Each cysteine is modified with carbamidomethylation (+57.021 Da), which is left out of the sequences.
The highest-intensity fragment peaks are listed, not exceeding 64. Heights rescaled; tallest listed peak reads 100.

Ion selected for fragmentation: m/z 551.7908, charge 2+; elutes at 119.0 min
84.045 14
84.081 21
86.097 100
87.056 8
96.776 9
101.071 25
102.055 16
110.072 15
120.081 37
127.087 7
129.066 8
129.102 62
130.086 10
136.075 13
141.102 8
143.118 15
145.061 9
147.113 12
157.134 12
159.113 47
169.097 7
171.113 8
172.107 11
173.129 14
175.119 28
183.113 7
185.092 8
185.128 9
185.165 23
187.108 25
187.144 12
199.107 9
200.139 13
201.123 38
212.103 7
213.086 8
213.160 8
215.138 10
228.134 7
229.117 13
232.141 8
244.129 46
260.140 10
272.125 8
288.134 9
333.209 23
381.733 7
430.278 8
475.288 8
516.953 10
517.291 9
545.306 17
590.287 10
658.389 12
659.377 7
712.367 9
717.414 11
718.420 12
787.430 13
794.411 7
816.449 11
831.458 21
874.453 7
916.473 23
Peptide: SVEEIDAALR
Est. probability: 99%
PTMs: none
Molecular formula: C46H79N13O18
Precursor mass error: +0.4 ppm
Explained intensity: 30%
Backbone bonds with an ion: 6 of 9
Order not shown by the fragments: S1-V2, A7-L9
Fragment ions: y1 175.119, y4 430.278, y5 545.306, y6 658.389, y7 787.430, y8 916.473, b2 187.108, b2-H2O 169.097, a2 159.113, immonium E-H2O 84.045, immonium L/I 86.097, immonium E 102.055

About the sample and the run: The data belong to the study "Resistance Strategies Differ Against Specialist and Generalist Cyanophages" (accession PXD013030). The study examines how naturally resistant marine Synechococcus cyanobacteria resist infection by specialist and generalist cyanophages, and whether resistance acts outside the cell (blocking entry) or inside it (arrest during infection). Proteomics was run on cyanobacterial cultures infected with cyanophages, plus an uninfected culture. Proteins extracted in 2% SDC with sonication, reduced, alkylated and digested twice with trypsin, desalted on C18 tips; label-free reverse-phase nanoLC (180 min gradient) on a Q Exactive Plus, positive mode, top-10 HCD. Recorded for this sample: organism: Synechococcus; treatment: cyanophage infection. Protein digestion was performed with trypsin. Fragmentation was carried out by HCD.